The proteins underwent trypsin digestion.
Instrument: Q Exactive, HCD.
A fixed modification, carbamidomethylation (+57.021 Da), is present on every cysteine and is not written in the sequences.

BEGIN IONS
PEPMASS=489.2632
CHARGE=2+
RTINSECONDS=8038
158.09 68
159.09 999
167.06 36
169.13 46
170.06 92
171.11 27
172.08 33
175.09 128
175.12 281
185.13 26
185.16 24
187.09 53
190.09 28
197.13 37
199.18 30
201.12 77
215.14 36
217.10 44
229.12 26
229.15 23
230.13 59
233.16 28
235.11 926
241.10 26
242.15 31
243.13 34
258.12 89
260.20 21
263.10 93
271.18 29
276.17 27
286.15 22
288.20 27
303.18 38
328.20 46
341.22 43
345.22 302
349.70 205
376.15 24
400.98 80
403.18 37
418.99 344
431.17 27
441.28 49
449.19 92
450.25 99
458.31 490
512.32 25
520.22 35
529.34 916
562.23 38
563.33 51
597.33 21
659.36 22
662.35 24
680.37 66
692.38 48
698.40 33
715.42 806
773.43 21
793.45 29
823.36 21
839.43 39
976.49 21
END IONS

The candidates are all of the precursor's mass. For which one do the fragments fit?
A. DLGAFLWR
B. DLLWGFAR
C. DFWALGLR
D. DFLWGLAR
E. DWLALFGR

Answer: C

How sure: 0.99
Annotated peaks: 158.09 = y1-NH3, 159.09 = imm W, 171.11 = internal-LG, 175.12 = y1, 185.13 = internal-AL, 230.13 = internal-WA-CO, 235.11 = a2, 242.15 = internal-ALG, 258.12 = internal-WA, 263.10 = b2, 271.18 = y2-NH3, 288.20 = y2, 328.20 = y3-NH3, 345.22 = y3, 349.70 = y6-NH3²⁺, 431.17 = b3-H2O, 441.28 = y4-NH3, 449.19 = b3, 458.31 = y4, 512.32 = y5-NH3, 529.34 = y5, 698.40 = y6-NH3, 715.42 = y6